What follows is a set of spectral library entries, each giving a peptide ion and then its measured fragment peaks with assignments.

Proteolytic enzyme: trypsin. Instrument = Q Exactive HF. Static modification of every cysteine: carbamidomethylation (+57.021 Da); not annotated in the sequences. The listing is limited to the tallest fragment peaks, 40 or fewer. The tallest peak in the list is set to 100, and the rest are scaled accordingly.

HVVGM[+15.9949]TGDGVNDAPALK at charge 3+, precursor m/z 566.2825
120.081/22
129.103/79 "y1-H2O"
130.086/15 "y1-NH3"
136.075/21
147.113/29 "y1"
169.097/18 "int. AP"
171.149/51 "int. VV-CO"
175.119/18
199.145/26 "int. VV"
209.139/25 "a2"
219.149/8
226.118/8
230.077/8 "int. ND"
237.134/35 "b2"
246.127/14
260.197/17 "y2"
270.632/16 "b5++"
282.181/8 "int. PAL"
283.139/18
298.153/16
312.151/30 "b6-H2O++"
318.192/17 "b3-H2O"
326.668/9
336.203/13 "b3"
393.224/22 "b4"
426.687/9 "b9-H2O++"
428.287/75 "y4"
499.324/43 "y5"
540.261/38 "b5"
576.239/19
614.350/29 "y6"
641.308/9 "b6"
711.368/15 "y7-NH3"
728.395/100 "y7"
778.357/34
813.359/23 "b8"
857.364/20
870.376/41 "b9"
884.431/18
934.446/80
Conf.: very strong, 99%